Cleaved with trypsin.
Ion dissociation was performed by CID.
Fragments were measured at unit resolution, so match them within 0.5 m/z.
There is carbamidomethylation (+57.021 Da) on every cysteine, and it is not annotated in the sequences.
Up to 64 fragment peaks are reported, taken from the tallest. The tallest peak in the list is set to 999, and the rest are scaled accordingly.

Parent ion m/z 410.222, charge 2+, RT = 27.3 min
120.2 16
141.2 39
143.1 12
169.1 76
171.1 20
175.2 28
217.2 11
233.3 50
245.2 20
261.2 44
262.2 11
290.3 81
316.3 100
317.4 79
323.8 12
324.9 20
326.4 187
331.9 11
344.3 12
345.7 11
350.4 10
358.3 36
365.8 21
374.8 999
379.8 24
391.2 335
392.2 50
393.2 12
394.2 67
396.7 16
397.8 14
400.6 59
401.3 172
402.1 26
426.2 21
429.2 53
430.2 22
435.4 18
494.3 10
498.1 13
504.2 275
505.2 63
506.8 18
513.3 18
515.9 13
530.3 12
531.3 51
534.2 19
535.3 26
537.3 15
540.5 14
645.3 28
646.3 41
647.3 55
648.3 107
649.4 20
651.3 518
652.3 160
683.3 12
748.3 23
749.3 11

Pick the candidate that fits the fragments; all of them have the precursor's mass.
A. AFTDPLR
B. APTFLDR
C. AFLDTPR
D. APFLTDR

Answer: D
The b and y ions that match come to 5 for A, 9 for B, 5 for C and 13 for D.

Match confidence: confident
Fragment annotation: {"y(6)^2": 374.8, "y(5)": 651.3, "y(3)": 391.2, "y(4)": 504.2, "y(5)^2": 326.4, "p-H2O^2": 401.3, "y(5) iso1": 652.3, "b(3)": 316.3, "y(2)": 290.3, "b(2)": 169.1, "y(4) iso1": 505.2, "b(4)": 429.2, "y(3) iso1": 392.2, "a(2)": 141.2, "y(1)": 175.2, "b(6)": 645.3, "y(6)": 748.3, "y(6) iso1": 749.3}